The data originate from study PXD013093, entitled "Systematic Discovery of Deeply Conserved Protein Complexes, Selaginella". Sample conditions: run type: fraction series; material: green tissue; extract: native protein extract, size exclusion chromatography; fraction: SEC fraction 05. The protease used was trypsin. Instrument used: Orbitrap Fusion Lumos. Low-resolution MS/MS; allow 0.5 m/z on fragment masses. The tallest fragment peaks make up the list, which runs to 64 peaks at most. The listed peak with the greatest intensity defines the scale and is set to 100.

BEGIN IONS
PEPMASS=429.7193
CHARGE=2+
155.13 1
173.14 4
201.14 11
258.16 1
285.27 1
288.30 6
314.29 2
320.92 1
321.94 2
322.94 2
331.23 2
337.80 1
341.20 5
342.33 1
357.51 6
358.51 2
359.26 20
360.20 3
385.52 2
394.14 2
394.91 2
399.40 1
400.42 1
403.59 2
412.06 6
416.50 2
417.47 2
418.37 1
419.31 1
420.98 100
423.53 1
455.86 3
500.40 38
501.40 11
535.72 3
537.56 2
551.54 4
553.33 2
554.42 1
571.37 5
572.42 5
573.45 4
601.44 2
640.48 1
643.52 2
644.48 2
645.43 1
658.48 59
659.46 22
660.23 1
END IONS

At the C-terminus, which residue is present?
R, that is, arginine.

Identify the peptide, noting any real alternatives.
AEGTPDLR
Assignment confidence: secure

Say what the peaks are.
p-18(2+) = 420.98; y6 = 658.48; y4 = 500.40; y6+i = 659.46; b4 = 359.26; y4+i = 501.40; b2 = 201.14; y2 = 288.30; b6 = 571.37; b4-18 = 341.20; a2 = 173.14; b4+i = 360.20; y5 = 601.44; b6-18 = 553.33

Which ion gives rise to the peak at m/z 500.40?
The ion observed at m/z 500.40 is y4. It represents the last 4 residues (PDLR), charge 1+.